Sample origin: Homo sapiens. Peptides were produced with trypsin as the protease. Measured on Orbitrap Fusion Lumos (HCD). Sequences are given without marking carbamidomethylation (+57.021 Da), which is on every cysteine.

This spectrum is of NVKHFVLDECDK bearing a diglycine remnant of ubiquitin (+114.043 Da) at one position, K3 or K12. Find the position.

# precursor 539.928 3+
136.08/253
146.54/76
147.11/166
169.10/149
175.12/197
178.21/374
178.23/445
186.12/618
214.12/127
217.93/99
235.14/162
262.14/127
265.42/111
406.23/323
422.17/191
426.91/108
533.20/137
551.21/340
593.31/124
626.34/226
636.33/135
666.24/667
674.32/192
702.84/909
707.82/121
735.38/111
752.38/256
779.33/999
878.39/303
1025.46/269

K3 is the modified position, so the peptide reads NVK(gg)HFVLDECDK. Checked against y4 at 551.21, y5 at 666.24 and y6 at 779.33: K3 fits, no fit for K12.

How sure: 99%
Assignments:
y1 147.11
y2 262.14
y3 422.17
y4 551.21
y5 666.24
y6 779.33
y7 878.39
y8 1025.46
y10^2 702.84
y11^2 752.38
b2 214.12
b4 593.31
y4-18 533.20
a2 186.12
int. VK(gg)HF 626.34